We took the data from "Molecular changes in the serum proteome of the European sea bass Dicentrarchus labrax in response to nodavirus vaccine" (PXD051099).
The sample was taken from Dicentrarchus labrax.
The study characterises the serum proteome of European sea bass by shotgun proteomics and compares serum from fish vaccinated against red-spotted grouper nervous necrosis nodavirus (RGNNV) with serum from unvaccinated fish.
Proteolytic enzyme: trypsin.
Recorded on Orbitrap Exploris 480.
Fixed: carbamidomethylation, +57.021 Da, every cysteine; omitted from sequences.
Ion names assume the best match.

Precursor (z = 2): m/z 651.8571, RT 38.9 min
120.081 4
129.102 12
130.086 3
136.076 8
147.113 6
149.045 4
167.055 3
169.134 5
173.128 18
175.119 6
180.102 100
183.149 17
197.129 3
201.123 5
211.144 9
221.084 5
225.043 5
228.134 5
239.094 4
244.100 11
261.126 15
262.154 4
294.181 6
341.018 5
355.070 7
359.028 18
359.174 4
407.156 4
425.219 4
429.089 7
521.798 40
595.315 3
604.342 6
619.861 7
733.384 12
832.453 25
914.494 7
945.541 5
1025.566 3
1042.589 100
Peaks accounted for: 147.113: y1 +K, 604.342: y5, 733.384: y6 +E, 832.453: y7 +V, 945.541: y8 +I, 1042.589: y9 +P, 521.798: y9²⁺, 595.315: y10²⁺ +M(ox), 261.126: b2 +LM(ox), 129.102: y1-H2O, 130.086: y1-NH3, 1025.566: y9-NH3, 197.129: b2-CH4SO, 294.181: b3-CH4SO, 619.861: p-CH4SO²⁺, 183.149: internal PI-CO, 211.144: internal PI
Potential peptides:
  LM(ox)PIVESVRDK | 99%
PTMs: oxidation on M2; Elemental formula: C56H99N15O18S; Monoisotopic mass: 1301.7013 Da; Precursor error: -1.3 ppm; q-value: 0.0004; Measured neutral mass: 1301.700 Da